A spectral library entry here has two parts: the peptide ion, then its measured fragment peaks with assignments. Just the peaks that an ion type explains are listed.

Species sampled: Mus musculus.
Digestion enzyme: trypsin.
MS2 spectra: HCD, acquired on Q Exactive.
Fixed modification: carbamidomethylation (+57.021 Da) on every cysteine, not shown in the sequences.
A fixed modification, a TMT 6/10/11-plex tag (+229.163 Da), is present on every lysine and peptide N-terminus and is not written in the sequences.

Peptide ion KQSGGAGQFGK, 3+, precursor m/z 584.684
-----
Peak: 120.0811, Intensity: 9 = F immonium
Peak: 230.1703, Intensity: 100 = tag ion
Peak: 376.2752, Intensity: 16 = y1
Peak: 421.2682, Intensity: 5 = b4-H2O^2
Peak: 433.2964, Intensity: 41 = y2
Peak: 458.7839, Intensity: 17 = b5^2
Peak: 494.3032, Intensity: 9 = b6^2
Peak: 522.8140, Intensity: 24 = b7^2
Peak: 579.0095, Intensity: 17 = precursor-NH3^3
Peak: 580.3656, Intensity: 23 = y3
Peak: 586.8424, Intensity: 23 = b8^2
Peak: 587.4277, Intensity: 19 = b1
Peak: 660.3781, Intensity: 6 = b9^2
Peak: 765.4448, Intensity: 16 = y5
Peak: 950.5234, Intensity: 9 = y8
Peak: 987.5970, Intensity: 6 = b6
Peak: 1037.5587, Intensity: 5 = y9
Peak: 1044.6190, Intensity: 5 = b7
Peak: 1172.6754, Intensity: 6 = b8
-----
How sure: 99%

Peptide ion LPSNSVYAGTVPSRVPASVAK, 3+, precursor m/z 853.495
-----
Peak: 136.0759, Intensity: 6 = Y immonium
Peak: 157.0974, Intensity: 1 = internal PS-CO
Peak: 169.0973, Intensity: 1 = internal PA
Peak: 185.0923, Intensity: 4 = internal PS
Peak: 202.0822, Intensity: 2 = internal SN
Peak: 230.1703, Intensity: 100 = tag ion
Peak: 281.1242, Intensity: 2 = internal PSN-H2O
Peak: 299.1349, Intensity: 5 = internal PSN
Peak: 301.1512, Intensity: 1 = internal NSV
Peak: 315.2594, Intensity: 43 = a1
Peak: 343.2543, Intensity: 59 = b1
Peak: 376.2758, Intensity: 15 = y1
Peak: 386.1666, Intensity: 5 = internal PSNS
Peak: 440.3071, Intensity: 1 = b2
Peak: 447.3128, Intensity: 10 = y2
Peak: 499.3450, Intensity: 1 = a3
Peak: 546.3827, Intensity: 1 = y3
Peak: 620.8825, Intensity: 8 = y10^2
Peak: 633.4138, Intensity: 5 = y4
Peak: 641.3825, Intensity: 1 = b4
Peak: 710.4013, Intensity: 2 = b5-H2O
Peak: 728.4141, Intensity: 6 = b5
Peak: 749.4508, Intensity: 6 = y13^2
Peak: 784.9709, Intensity: 4 = y14^2
Peak: 799.4868, Intensity: 2 = a6
Peak: 801.5036, Intensity: 22 = y6
Peak: 827.4815, Intensity: 11 = b6
Peak: 829.9563, Intensity: 6 = b14^2
Peak: 847.4918, Intensity: 2 = precursor-H2O^3
Peak: 847.8254, Intensity: 6 = precursor-NH3^3
Peak: 866.5004, Intensity: 9 = y15^2
Peak: 900.5702, Intensity: 2 = y7
Peak: 916.0342, Intensity: 1 = y16^2
Peak: 959.5499, Intensity: 2 = y17^2
Peak: 990.5448, Intensity: 5 = b7
Peak: 1016.5719, Intensity: 2 = y18^2
Peak: 1060.0891, Intensity: 4 = y19^2
Peak: 1100.1090, Intensity: 5 = y20-NH3^2
Peak: 1108.6154, Intensity: 54 = y20^2
Peak: 1118.6017, Intensity: 1 = b9
Peak: 1191.6636, Intensity: 1 = a10
Peak: 1219.6533, Intensity: 4 = b10
Peak: 1223.7290, Intensity: 8 = y10-NH3
Peak: 1240.7584, Intensity: 9 = y10
Peak: 1318.7163, Intensity: 1 = b11
Peak: 1497.8943, Intensity: 5 = y13
Peak: 1568.9303, Intensity: 2 = y14
Peak: 1731.9943, Intensity: 5 = y15
-----
How sure: 99%